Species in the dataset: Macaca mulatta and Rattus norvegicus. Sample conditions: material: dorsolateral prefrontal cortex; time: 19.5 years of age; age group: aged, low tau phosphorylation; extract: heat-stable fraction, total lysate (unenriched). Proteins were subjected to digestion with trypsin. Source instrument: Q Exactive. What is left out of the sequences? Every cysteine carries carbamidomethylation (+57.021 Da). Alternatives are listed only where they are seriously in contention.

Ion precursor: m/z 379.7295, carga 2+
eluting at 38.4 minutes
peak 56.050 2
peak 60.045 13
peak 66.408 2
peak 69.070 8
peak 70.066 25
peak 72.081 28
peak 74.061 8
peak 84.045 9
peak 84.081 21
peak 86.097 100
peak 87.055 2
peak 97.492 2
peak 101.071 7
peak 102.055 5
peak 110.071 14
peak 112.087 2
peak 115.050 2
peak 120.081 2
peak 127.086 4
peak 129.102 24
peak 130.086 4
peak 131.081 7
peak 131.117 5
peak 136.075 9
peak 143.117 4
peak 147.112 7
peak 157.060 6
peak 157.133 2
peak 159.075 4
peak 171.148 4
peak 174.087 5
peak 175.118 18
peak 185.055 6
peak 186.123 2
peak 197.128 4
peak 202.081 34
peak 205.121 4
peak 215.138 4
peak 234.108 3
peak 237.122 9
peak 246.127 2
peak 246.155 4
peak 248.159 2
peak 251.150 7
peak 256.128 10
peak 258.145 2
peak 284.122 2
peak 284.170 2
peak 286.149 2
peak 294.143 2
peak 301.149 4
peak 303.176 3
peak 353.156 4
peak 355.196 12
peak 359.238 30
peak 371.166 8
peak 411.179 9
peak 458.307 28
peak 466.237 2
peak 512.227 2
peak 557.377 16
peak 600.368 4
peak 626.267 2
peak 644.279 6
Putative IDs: {"SNVVIAR": 0.95}
Share of listed intensity explained: 50%
Bonds covered: 5 of 6
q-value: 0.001
Observed mass: 757.444 Da
Order not shown by the fragments: S1-N2
Fragment ions: 175.118 y1 +R; 246.155 y2 +A; 359.238 y3 +I; 458.307 y4 +V; 557.377 y5 +V; 202.081 b2 +SN; 301.149 b3 +V; 185.055 b2-NH3; 284.122 b3-NH3; 60.045 a1; 174.087 a2; 72.081 imm(V); 86.097 imm(L/I); 87.055 imm(N); 112.087 imm(R-NH3)